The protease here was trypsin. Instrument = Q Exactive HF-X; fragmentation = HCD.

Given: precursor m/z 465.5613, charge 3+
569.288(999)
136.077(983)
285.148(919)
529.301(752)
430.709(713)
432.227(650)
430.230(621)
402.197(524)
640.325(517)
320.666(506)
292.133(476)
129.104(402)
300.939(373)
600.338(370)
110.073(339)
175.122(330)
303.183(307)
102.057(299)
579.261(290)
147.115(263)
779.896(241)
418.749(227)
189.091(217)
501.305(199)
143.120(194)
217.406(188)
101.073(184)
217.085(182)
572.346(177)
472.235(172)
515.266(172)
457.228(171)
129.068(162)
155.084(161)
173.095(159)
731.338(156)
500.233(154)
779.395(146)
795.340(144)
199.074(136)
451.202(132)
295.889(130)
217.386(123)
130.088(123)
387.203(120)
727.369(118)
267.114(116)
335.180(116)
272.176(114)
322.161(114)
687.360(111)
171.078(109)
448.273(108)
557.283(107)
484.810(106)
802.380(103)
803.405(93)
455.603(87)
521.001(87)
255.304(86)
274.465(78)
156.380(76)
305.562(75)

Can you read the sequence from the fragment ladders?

The precursor, m/z 465.5613 with charge state 3+, has neutral mass 1393.662 Da.

y series, reading in from the C-terminus, initial value water plus a proton (19.018):
y1 175.122: +156.104 = R
y2 322.161: +147.039 = M(+15.99)
y3 451.202: +129.041 = E
y4 579.261: +128.059 = Q
y6 795.340: +216.079 = a gap consistent with D + T, or E + S
Beyond the last y ion, up to the whole peptide (MH+): 599.33 = unidentified residues

b fragments, read from the N-terminus, starting with one proton (1.007):
b? 430.230: +429.223 = unidentified residues
b? 529.301: +99.071 = V
b? 600.338: +71.037 = A
b? 687.360: +87.022 = S

Given the precursor mass, the b ion at 687.360 and the y ion at 579.261 break bonds that are 129.06 apart: E

These steps get as far as [gap 429.223]VASEQEM(ox)R, leaving the gaps open.

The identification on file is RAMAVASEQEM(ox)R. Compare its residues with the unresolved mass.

- RAMA: calculated 429.216, observed 429.223
The whole peptide comes to 1393.644 Da, against 1393.662 measured.

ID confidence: almost certain, 99%
Fragment ions:
m/z 175.122: y1
m/z 322.161: y2
m/z 451.202: y3
m/z 579.261: y4
m/z 795.340: y6
m/z 430.230: b4
m/z 529.301: b5
m/z 600.338: b6
m/z 687.360: b7
m/z 387.203: y3-CH4SO
m/z 515.266: y4-CH4SO
m/z 731.338: y6-CH4SO
m/z 802.380: y7-CH4SO
m/z 335.180: b7-H2O++
m/z 501.305: a5
m/z 572.346: a6
m/z 101.073: imm(Q)
m/z 102.057: imm(E)